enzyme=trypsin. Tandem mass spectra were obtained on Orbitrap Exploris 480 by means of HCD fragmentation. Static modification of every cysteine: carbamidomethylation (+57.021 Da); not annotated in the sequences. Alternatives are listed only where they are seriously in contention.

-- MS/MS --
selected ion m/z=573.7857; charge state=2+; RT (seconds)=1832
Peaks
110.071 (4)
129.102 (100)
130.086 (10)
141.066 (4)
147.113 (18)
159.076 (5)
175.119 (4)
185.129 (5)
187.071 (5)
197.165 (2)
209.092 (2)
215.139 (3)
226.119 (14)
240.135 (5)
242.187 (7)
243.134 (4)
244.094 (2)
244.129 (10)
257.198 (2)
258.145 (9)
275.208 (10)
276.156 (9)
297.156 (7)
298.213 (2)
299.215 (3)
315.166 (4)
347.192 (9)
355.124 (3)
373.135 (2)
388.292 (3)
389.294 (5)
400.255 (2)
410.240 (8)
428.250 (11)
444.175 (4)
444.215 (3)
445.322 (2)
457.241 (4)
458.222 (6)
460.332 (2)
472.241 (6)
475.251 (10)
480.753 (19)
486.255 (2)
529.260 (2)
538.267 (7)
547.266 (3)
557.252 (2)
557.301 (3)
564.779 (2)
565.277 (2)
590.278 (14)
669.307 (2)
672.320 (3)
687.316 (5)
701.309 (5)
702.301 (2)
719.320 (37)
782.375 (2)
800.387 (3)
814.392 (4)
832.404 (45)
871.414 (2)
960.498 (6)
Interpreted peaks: y1-H2O 129.102, y1-NH3 130.086, y1 147.113, a2 159.076, b2 187.071, int(LE-CO) 215.139, int(KL) 242.187, int(LE) 243.134, int(DQ) 244.094, int(DK) 244.129, y2-H2O 258.145, y2 276.156, b3-H2O 297.156, b3 315.166, y3 347.192, int(EDQ-H2O) 355.124, int(EDQ) 373.135, a4 400.255, b4-H2O 410.240, b4 428.250, int(EDQA) 444.175, y4-H2O 457.241, y4-NH3 458.222, y8-NH3++ 472.241, y4 475.251, y8++ 480.753, int(DKLE) 486.255, y9-H2O++ 529.260, y9++ 538.267, p-H2O++ 564.779, p-NH3++ 565.277, y5 590.278, b6 672.320, y6-H2O 701.309, y6 719.320, b7-H2O 782.375, y7-H2O 814.392, y7 832.404, b8 871.414, y8 960.498
Candidate: ADKLEDQAEK (confidence 0.99)
Calculated monoisotopic mass: 1145.5564 Da
Error: +0.4 ppm
Intensity explained: 82%
Bond coverage: 9 of 9
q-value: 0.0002
Neutral mass: 1145.557 Da